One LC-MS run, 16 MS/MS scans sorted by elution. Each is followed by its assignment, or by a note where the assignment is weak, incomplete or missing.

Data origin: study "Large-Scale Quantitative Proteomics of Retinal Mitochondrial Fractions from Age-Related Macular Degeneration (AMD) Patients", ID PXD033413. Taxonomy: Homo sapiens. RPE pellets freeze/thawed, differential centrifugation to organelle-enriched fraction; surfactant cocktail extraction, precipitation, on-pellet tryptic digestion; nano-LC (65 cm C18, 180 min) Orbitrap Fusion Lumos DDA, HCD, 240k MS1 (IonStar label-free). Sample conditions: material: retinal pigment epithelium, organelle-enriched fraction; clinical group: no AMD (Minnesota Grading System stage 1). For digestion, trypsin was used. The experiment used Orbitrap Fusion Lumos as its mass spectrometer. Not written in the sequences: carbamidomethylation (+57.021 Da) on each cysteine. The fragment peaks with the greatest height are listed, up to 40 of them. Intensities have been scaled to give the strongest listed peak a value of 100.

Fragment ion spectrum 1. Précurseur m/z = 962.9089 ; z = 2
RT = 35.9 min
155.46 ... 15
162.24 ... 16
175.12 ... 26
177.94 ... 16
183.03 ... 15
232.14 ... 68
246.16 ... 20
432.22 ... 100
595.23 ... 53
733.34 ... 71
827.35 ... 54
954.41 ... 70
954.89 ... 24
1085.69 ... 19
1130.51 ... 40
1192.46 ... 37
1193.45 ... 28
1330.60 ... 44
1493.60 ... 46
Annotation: {"y1 +R": 175.12, "y2 +G": 232.14, "y4 +AE": 432.22, "y7 +SVD": 733.34, "y12": 1130.51, "y14 +AE": 1330.60, "b6": 595.23, "b13": 1192.46, "b16 +SVD": 1493.60, "prec-NH3++": 954.41}
Peptide call: VGDSVDAEGPAGDSVDAEGR, carrying a sodium ion in place of a proton (+21.982 Da) at an undetermined site
Assignment confidence: low
Lower-ranked matches: nothing close

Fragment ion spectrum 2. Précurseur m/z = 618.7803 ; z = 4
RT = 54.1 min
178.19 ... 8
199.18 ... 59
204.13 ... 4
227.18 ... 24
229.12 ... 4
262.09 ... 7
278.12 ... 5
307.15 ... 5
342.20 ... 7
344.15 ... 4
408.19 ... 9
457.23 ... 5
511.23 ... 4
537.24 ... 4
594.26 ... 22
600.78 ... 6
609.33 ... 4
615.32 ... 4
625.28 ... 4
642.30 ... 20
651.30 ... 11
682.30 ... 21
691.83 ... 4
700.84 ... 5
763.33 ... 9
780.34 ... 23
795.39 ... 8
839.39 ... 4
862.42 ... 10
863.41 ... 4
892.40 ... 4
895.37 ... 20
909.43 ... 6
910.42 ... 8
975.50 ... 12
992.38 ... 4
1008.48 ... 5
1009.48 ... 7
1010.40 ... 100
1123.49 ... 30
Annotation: {"y10++": 600.78, "y13++ +DDE": 780.34, "b12++": 700.84, "b12-H2O++": 691.83}
Peptide call: TLMFGSYLDDEKNWGLSFYAD
Assignment confidence: low
Lower-ranked matches: nothing close

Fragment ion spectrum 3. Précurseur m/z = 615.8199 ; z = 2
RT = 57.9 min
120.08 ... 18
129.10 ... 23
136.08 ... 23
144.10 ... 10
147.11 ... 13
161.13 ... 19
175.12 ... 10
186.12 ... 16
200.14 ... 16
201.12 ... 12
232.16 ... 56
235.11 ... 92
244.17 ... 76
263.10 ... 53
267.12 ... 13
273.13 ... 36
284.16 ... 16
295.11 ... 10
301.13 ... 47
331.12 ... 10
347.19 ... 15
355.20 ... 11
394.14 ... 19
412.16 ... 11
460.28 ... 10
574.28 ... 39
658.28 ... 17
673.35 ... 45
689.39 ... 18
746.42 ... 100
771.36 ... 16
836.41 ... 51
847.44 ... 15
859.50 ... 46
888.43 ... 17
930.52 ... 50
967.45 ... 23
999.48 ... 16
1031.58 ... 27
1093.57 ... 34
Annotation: nothing assigned
Peptide call: unassigned

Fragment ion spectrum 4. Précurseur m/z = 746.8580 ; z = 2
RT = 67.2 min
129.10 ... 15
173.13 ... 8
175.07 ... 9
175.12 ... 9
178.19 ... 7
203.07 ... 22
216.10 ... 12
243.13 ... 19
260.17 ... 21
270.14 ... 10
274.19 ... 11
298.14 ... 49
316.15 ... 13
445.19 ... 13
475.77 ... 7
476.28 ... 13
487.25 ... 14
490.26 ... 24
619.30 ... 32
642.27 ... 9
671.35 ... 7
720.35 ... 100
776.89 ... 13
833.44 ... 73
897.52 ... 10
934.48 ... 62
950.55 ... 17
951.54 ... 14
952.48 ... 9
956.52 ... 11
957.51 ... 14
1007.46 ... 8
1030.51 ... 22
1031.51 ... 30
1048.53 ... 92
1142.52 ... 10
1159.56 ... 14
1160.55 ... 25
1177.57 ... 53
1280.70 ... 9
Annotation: {"y1 +R": 175.12, "y4 +TE[+14.0157]A": 490.26, "y5 +E": 619.30, "y6 +T": 720.35, "y7 +L": 833.44, "y8 +T": 934.48, "y9 +N": 1048.53, "y10 +E": 1177.57, "b2 +DS": 203.07, "b3 +L": 316.15, "b4 +E": 445.19, "y9-H2O": 1030.51, "y9-NH3": 1031.51, "y10-H2O": 1159.56, "y10-NH3": 1160.55, "b3-H2O": 298.14, "b6-H2O": 642.27, "a2": 175.07, "int NT": 216.10, "int LE": 243.13}
Peptide call: DSLENTLTETE[+14.0157]AR
Assignment confidence: moderate
Lower-ranked matches: DSLENTLTETEAR[+14.0157] - very low
The site of the modification is ambiguous.

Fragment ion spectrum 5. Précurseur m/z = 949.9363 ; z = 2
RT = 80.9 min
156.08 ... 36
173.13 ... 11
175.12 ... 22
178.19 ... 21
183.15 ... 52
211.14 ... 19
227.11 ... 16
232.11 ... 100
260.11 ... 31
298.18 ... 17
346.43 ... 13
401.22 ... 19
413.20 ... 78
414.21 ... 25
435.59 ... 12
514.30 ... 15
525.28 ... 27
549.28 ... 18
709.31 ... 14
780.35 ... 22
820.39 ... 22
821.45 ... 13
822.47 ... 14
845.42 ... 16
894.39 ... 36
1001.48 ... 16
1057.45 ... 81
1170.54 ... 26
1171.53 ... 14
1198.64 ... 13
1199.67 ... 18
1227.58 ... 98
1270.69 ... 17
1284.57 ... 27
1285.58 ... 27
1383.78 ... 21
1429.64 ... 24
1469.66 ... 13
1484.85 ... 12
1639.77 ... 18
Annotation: {"y1 +H": 156.08, "y2 +A": 227.11, "y5 +GLQ": 525.28, "y9": 1001.48, "y11 +PE": 1227.58, "y13 +SD": 1429.64, "y15 +PL": 1639.77, "y15++": 820.39, "b2 +CV": 260.11, "a2": 232.11, "int PLS": 298.18, "int PLSD": 413.20}
Peptide call: CVPLSDPESNFQGLQAH
Assignment confidence: high
Lower-ranked matches: nothing close
Modifications: only the fixed ones
Calculated mass: 1897.8629 Da
Peptide ends: one end was not made by the enzyme

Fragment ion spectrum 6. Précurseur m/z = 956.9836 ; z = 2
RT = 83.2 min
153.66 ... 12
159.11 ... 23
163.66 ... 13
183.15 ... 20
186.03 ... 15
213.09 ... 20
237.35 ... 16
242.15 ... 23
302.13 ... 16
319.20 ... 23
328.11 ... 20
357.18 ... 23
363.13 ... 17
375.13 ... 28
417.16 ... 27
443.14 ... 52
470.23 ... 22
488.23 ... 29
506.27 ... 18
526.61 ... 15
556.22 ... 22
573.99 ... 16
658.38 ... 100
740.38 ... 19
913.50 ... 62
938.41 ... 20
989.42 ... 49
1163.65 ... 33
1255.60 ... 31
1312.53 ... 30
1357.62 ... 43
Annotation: {"y3 +TAK": 319.20, "y6 +PIE": 658.38, "y11": 1163.65, "b3 +SVD": 302.13, "b4 +D": 417.16, "b12": 1255.60, "a2": 159.11, "int PSHAI": 506.27}
Peptide call: SVDDVFSPSHAIPIETAK
Assignment confidence: high
Lower-ranked matches: nothing close
Modifications: none
Calculated mass: 1911.9578 Da
Peptide ends: one end was not made by the enzyme

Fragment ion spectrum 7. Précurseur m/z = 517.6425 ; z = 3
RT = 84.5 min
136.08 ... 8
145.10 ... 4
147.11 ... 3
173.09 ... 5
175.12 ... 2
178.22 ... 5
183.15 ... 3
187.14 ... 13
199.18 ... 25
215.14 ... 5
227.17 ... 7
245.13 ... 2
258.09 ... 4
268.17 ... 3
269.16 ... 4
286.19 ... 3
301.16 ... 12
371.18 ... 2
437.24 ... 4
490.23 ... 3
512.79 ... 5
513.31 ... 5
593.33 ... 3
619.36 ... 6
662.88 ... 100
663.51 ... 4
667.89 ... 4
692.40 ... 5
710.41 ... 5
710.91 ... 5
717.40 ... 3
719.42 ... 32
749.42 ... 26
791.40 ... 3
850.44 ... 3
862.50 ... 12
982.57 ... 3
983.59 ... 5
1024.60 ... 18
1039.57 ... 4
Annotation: {"y2 +PR[+14.0157]": 286.19, "y4 +LN": 513.31, "y6 +GF": 717.40, "y9 +PPL": 1024.60, "y9++": 512.79, "y11++ +GR": 619.36, "y12++ +S": 662.88, "y13++ +L": 719.42, "b2 +IL": 227.17, "y2-NH3": 269.16, "y13-H2O++": 710.41, "y13-NH3++": 710.91, "a2": 199.18, "int PLG": 268.17, "int SGR": 301.16}
Peptide call: ILSGRPPLGFLNPR[+14.0157]
Assignment confidence: moderate
Lower-ranked matches: nothing close

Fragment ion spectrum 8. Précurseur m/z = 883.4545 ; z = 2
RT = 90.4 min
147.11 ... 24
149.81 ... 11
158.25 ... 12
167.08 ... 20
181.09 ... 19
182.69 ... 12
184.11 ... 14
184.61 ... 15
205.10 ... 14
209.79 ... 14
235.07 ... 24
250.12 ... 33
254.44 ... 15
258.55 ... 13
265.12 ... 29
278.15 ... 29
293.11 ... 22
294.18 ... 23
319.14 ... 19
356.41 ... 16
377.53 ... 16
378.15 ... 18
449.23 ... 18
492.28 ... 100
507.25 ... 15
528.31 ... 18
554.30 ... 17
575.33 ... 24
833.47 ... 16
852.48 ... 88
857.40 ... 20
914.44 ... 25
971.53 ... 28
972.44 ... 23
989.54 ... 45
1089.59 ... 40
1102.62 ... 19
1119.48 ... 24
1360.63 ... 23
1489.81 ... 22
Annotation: {"y1 +K": 147.11, "y2 +M": 278.15, "y4 +LH": 528.31, "y7 +PLN": 852.48, "y8 +H": 989.54, "y9 +I": 1102.62, "b2 +YE": 293.11, "b9": 914.44, "a2": 265.12, "int PLNLH": 575.33}
Peptide call: YEAGGSVIHPLNLHMK
Assignment confidence: high
Lower-ranked matches: nothing close
Modifications: none
Calculated mass: 1764.8981 Da
Peptide ends: one end was not made by the enzyme

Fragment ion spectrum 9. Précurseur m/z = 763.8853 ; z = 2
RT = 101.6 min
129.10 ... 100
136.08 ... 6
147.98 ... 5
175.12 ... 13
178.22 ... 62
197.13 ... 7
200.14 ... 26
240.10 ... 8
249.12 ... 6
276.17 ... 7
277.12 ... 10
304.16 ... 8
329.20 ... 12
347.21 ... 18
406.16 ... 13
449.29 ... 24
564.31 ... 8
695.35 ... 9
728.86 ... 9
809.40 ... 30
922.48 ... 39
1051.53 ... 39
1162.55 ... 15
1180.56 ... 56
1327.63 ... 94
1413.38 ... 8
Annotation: {"y1 +R": 175.12, "y4 +D[+14.0157]LF": 564.31, "y5 +M": 695.35, "y6 +N": 809.40, "y7 +L": 922.48, "y8 +E": 1051.53, "y9 +E": 1180.56, "y10 +F": 1327.63, "b2 +AK": 200.14, "b3 +F": 347.21, "y9-H2O": 1162.55, "b3-H2O": 329.20, "int FE-CO": 249.12, "int KF": 276.17, "int FE": 277.12, "int FEE": 406.16}
Peptide call: AKFEELNMD[+14.0157]LFR
Assignment confidence: very low
Lower-ranked matches: AKFEELNMDLFR[+14.0157] - very low
The site of the modification is ambiguous.

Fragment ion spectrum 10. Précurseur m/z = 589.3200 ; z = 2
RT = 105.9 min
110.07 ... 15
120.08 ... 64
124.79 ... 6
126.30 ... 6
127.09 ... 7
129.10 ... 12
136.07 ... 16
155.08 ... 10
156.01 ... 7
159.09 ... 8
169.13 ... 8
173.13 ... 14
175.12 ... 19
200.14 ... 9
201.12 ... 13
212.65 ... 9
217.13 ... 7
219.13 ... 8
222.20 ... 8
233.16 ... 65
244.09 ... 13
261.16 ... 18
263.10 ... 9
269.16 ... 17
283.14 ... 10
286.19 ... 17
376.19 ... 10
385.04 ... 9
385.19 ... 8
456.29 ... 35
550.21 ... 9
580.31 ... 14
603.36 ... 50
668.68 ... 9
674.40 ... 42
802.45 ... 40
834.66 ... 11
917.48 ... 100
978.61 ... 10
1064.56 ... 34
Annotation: {"y2 +PR[+14.0157]": 286.19, "y4 +GL": 456.29, "y5 +F": 603.36, "y6 +A": 674.40, "y7 +Q": 802.45, "y8 +D": 917.48, "y9 +F": 1064.56, "b2 +LF": 261.16, "b3 +D": 376.19, "y2-NH3": 269.16, "a2": 233.16, "int DQ": 244.09, "int FD": 263.10, "imm(F)": 120.08}
Peptide call: LFDQAFGLPR[+14.0157]
Assignment confidence: low
Lower-ranked matches: nothing close

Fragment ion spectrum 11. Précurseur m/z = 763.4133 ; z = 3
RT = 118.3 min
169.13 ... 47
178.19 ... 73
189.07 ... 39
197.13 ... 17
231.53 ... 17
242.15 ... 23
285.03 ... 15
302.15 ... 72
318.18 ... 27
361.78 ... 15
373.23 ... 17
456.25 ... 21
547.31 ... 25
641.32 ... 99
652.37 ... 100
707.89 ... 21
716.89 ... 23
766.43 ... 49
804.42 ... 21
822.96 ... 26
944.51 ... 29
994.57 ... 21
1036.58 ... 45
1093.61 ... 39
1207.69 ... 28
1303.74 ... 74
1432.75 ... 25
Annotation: {"y2 +E[+14.0157]R": 318.18, "y5 +PPE": 641.32, "y9": 1036.58, "y10 +G": 1093.61, "y10++": 547.31, "y12 +PL": 1303.74, "y12++": 652.37, "y13++ +E": 716.89, "y14++ +V": 766.43, "y15++ +L": 822.96, "y17++ +DQ": 944.51, "b2 +MG": 189.07, "b3 +L": 302.15, "y13-H2O++": 707.89, "int QL": 242.15}
Peptide call: MGLVDQLVEPLGPGLKPPEE[+14.0157]R
Assignment confidence: low
Lower-ranked matches: MGLVDQLVEPLGPGLKPPEER[+14.0157] - very low; MGLVDQLVEPLGPGLKPPE[+14.0157]ER - very low
The site of the modification is ambiguous.

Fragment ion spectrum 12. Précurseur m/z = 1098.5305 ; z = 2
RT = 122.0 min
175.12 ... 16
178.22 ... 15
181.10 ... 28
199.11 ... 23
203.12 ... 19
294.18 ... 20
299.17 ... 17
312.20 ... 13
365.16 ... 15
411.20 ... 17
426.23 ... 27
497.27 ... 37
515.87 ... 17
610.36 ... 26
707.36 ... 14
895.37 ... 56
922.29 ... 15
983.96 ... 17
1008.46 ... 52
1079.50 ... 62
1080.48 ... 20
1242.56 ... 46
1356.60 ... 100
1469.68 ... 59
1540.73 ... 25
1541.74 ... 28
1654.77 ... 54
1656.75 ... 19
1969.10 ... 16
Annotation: {"y1 +R": 175.12, "y7": 895.37, "y8 +L": 1008.46, "y9 +A": 1079.50, "y10 +Y": 1242.56, "y11 +N": 1356.60, "y12 +I": 1469.68, "y13 +A": 1540.73, "y14 +N": 1654.77, "b4-H2O": 411.20, "a2": 203.12, "int PT-H2O": 181.10, "int PT": 199.11, "int INA": 299.17, "int PTIN": 426.23, "int PTINA": 497.27, "int PTINAI": 610.36, "y13 isotope": 1541.74}
Peptide call: MVPTINAINYALGNE[+14.0157]M[+15.9949]VCR
Assignment confidence: moderate
Lower-ranked matches: nothing close

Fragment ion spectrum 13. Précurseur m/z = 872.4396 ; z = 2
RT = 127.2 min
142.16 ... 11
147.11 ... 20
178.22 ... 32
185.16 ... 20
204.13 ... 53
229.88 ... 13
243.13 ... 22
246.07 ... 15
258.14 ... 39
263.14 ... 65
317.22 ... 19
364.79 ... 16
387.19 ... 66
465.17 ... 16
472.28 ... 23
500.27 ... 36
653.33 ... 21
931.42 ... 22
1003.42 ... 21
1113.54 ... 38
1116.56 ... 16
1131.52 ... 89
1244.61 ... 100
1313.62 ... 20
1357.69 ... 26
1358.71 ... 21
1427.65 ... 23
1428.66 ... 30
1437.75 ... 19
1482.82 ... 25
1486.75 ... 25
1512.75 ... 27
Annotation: {"y1 +K": 147.11, "y2 +G": 204.13, "y3 +L": 317.22, "y6 +AE[+21.9819]N": 653.33, "y8 +YD": 931.42, "y10 +SL": 1131.52, "y11 +L": 1244.61, "y12 +I": 1357.69, "y13 +E": 1486.75, "b3 +SGI": 258.14, "b4 +E": 387.19, "b5 +I": 500.27, "b12": 1313.62, "b13 +N": 1427.65, "a5": 472.28, "int IE": 243.13, "b13 isotope": 1428.66}
Peptide call: SGIEILSLYDAENLGK with a sodium ion in place of a proton (+21.982 Da); the site is not settled
Assignment confidence: high
Lower-ranked matches: nothing close

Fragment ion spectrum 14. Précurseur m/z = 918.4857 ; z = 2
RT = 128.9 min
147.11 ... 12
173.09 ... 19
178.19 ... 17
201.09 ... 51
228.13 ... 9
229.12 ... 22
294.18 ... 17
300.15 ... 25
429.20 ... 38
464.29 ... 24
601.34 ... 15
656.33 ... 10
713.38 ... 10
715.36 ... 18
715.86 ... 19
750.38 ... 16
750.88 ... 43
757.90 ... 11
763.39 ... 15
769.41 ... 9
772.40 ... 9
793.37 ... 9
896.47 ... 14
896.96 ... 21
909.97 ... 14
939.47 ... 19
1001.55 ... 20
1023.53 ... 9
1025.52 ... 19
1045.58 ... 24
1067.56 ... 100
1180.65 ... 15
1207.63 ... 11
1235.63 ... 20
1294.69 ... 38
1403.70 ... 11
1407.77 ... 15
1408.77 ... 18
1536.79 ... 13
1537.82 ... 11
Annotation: nothing assigned
Peptide call: unknown

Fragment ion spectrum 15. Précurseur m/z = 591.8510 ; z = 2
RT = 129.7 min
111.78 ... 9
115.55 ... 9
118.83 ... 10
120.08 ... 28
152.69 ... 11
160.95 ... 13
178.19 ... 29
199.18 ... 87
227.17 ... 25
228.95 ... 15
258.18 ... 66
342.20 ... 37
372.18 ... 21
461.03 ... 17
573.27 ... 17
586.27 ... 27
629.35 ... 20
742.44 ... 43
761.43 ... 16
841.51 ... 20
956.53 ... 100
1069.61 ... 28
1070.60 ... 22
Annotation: {"y2 +PK[+14.0157]": 258.18, "y5 +EEI": 629.35, "y6 +L": 742.44, "y7 +V": 841.51, "y8 +D": 956.53, "y9 +L": 1069.61, "b2 +IL": 227.17, "b3 +D": 342.20, "a2": 199.18, "int LEE": 372.18}
Peptide call: ILDVLEEIPK[+14.0157]
Assignment confidence: very low
Lower-ranked matches: ILDVLE[+14.0157]EIPK - very low; ILDVLEE[+14.0157]IPK - very low
The site of the modification is ambiguous.

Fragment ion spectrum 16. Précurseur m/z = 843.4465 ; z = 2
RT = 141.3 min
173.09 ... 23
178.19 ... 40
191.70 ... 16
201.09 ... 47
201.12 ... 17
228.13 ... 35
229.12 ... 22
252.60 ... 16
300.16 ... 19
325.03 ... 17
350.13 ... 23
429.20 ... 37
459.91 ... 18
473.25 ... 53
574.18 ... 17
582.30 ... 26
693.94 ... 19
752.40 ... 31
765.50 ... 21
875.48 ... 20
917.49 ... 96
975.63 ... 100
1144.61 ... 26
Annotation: {"y4": 473.25, "y8": 917.49, "y10 +NI": 1144.61, "b2 +AE": 201.09, "b3 +V": 300.16, "b4 +E": 429.20, "b14-NH3++": 752.40, "a2": 173.09, "int VT": 201.12, "int IN": 228.13, "int EV": 229.12, "int PVTFH": 582.30}
Peptide call: AEVEINIPVTFHGLF
Assignment confidence: high
Lower-ranked matches: nothing close
Modifications: none
Calculated mass: 1684.8825 Da
Peptide ends: one end was not made by the enzyme